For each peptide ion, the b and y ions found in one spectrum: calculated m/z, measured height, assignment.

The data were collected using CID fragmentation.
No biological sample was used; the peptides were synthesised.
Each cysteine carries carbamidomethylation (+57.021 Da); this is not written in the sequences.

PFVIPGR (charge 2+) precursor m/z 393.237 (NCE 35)
175.119 : 5 y1
245.128 : 44 b2
329.193 : 31 y3
344.197 : 26 b3
344.711 : 9 y6++
442.277 : 34 y4
457.281 : 10 b4
541.346 : 100 y5
688.414 : 14 y6

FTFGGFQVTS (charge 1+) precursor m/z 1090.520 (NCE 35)
434.225 : 4 y4
510.235 : 4 b5
581.293 : 3 y5
638.314 : 7 y6
657.303 : 11 b6
695.336 : 8 y7
785.362 : 30 b7
842.404 : 28 y8
884.430 : 100 b8
985.478 : 54 b9

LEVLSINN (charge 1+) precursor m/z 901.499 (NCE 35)
342.202 : 10 b3
447.220 : 32 y4
455.286 : 21 b4
542.318 : 23 b5
560.304 : 13 y5
655.403 : 100 b6
659.372 : 39 y6
769.445 : 44 b7
788.415 : 8 y7

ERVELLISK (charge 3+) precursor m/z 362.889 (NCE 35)
147.113 : 13 y1
174.118 : 9 y3++
230.660 : 22 y4++
234.145 : 17 y2
257.635 : 4 b4++
287.202 : 13 y5++
314.177 : 9 b5++
347.229 : 100 y3
351.723 : 35 y6++
370.719 : 9 b6++
427.261 : 4 b7++
460.313 : 39 y4
470.777 : 13 b8++
479.308 : 13 y8++
514.262 : 13 b4
573.397 : 4 y5
627.346 : 13 b5

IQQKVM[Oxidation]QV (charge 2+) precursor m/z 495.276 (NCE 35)
242.150 : 47 b2
246.145 : 10 y2
370.208 : 10 b3
374.705 : 3 y6++
393.180 : 15 y3
436.737 : 50 b7++
438.734 : 26 y7++
597.372 : 9 b5
620.344 : 17 y5
744.407 : 24 b6
748.402 : 100 y6
872.466 : 2 b7

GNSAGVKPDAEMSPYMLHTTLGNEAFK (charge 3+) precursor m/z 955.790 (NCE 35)
294.181 : 3 y2
365.218 : 5 y3
413.706 : 2 b9++
440.232 : 1 y8++
486.231 : 4 b6
494.261 : 2 y4
559.285 : 11 y10++
608.304 : 4 y5
614.326 : 4 b7
615.828 : 3 y11++
622.782 : 1 b13++
665.325 : 22 y6
671.309 : 2 b14++
681.348 : 5 y12++
711.378 : 1 b8
752.840 : 6 b15++
762.879 : 2 y13++
778.409 : 14 y7
811.406 : 29 y14++
818.361 : 4 b16++
826.405 : 10 b9
854.922 : 10 y15++
874.903 : 3 b17++
879.457 : 29 y8
897.442 : 3 b10
920.442 : 12 y16++
943.432 : 20 b18++
980.505 : 48 y9
984.963 : 10 y17++
993.956 : 22 b19++
1020.482 : 22 y18++
1026.485 : 10 b11
1044.480 : 11 b20++
1077.995 : 3 y19++
1101.022 : 14 b21++
1117.564 : 78 y10
1126.522 : 100 y20++
1129.533 : 9 b22++
1157.526 : 7 b12
1186.554 : 8 b23++
1190.569 : 37 y21++
1230.648 : 17 y11
1240.103 : 4 y22++
1244.558 : 19 b13
1251.075 : 7 b24++
1268.614 : 15 y23++
1286.594 : 22 b25++
1304.133 : 2 y24++
1347.649 : 2 y25++
1360.128 : 19 b26++
1361.688 : 25 y12
1504.674 : 4 b15
1524.752 : 2 y13
1621.804 : 9 y14
1635.714 : 4 b16
1708.836 : 2 y15
1748.798 : 12 b17

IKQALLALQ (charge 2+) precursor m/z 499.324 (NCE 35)
147.076 : 15 y1
242.186 : 8 b2
260.160 : 27 y2
331.198 : 44 y3
334.229 : 2 b6++
369.747 : 3 b7++
370.245 : 5 b3
426.289 : 7 b8++
441.282 : 18 b4
442.782 : 9 y8++
444.282 : 53 y4
554.366 : 60 b5
557.366 : 21 y5
628.403 : 9 y6
667.450 : 100 b6
738.487 : 40 b7
756.461 : 18 y7
851.571 : 60 b8
884.556 : 2 y8

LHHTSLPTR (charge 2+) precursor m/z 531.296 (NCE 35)
175.119 : 3 y1
251.150 : 60 b2
373.219 : 20 y3
388.209 : 14 b3
406.225 : 30 y7++
444.240 : 8 b8++
474.754 : 17 y8++
486.303 : 5 y4
489.257 : 5 b4
573.336 : 11 y5
576.289 : 1 b5
674.383 : 26 y6
689.373 : 7 b6
811.442 : 100 y7
887.473 : 3 b8